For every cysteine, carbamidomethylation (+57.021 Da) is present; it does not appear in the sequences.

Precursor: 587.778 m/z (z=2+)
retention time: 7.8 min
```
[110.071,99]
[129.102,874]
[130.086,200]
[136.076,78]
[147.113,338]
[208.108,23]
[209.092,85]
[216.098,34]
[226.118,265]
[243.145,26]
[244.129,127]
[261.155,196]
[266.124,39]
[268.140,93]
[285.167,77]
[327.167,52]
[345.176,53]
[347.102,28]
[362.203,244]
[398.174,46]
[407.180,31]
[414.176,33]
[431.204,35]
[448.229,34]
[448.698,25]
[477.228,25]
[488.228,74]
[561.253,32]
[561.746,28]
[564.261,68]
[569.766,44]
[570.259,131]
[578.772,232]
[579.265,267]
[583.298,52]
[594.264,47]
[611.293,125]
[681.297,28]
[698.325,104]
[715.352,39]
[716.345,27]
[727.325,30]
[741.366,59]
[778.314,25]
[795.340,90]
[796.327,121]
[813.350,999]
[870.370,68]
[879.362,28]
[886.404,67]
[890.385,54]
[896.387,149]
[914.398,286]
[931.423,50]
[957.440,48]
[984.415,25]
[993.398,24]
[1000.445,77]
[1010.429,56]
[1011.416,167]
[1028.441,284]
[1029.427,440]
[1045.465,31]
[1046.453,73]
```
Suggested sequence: QRYYSDTNK
Chance of being right: 99%
Chemical formula: C50H75N15O18
Taxon: Homo sapiens
Observed mass: 1173.541 Da
Order not shown by the fragments: Q1-R2
Peak annotations: 147.113 is y1; 261.155 is y2; 362.203 is y3; 477.228 is y4; 564.261 is y5; 727.325 is y6; 890.385 is y7; 285.167 is b2; 448.229 is b3; 611.293 is b4; 698.325 is b5; 813.350 is b6; 407.180 is b6++; 914.398 is b7; 1028.441 is b8; 129.102 is y1-H2O; 130.086 is y1-NH3; 243.145 is y2-H2O; 244.129 is y2-NH3; 345.176 is y3-NH3; 268.140 is b2-NH3; 431.204 is b3-NH3; 594.264 is b4-NH3; 681.297 is b5-NH3; 795.340 is b6-H2O; 796.327 is b6-NH3; 398.174 is b6-H2O++; 896.387 is b7-H2O; 448.698 is b7-H2O++; 1010.429 is b8-H2O; 1011.416 is b8-NH3; 583.298 is a4; 886.404 is a7; 1000.445 is a8; 578.772 is precursor-H2O++; 579.265 is precursor-NH3++; 216.098 is internal-TN; 136.076 is immonium Y

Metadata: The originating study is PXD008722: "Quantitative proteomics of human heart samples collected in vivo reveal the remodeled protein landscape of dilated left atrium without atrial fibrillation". This sample is of Homo sapiens origin. Conditions of this sample: material: right atrium biopsy; clinical group: mitral valve regurgitation; fraction: 11. The digestion used trypsin. Recorded with HCD fragmentation (instrument: Q Exactive).